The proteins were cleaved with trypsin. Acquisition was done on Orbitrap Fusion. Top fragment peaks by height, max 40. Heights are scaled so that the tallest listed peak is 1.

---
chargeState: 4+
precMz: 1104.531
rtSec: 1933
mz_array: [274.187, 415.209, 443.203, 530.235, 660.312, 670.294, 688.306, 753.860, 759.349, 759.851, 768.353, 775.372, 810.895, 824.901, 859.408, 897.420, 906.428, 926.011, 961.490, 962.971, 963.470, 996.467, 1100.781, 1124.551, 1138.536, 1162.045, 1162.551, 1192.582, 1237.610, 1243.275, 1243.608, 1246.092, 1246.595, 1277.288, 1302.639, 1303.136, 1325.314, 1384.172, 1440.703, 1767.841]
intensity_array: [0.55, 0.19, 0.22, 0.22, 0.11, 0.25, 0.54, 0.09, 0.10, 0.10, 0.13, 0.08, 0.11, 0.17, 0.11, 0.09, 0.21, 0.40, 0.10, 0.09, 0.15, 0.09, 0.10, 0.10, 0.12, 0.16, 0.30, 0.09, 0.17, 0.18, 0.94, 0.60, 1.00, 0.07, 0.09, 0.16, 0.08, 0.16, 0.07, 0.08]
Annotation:
- y2, 274.19
- a4, 415.21
- b4, 443.20
- b5, 530.24
- a7, 660.31
- b7-H2O, 670.29
- b7, 688.31
- b16-H2O++, 759.35
- b16-H2O++ isotope, 759.85
- b16++, 768.35
- b17++, 824.90
- y14++, 859.41
- b18-H2O++, 897.42
- b18++, 906.43
- b19++, 962.97
- b19++ isotope, 963.47
- y16++, 996.47
- y9, 1138.54
- y19++, 1162.05
- y19++ isotope, 1162.55
- y33+++, 1243.28
- y21++, 1246.09
- y21++ isotope, 1246.60
- y22++, 1302.64
- y22++ isotope, 1303.14
- y23++, 1384.17
- y24++, 1440.70
Peptide: ASFHSGTPPPFGGASHLYIPAPPHHHPHHHAPQQHQMDVR (good)
Mods: none | Formula: C199H280N64O51S | Calculated mass: 4414.1005 Da | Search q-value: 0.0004 | Neutral mass: 4414.095 Da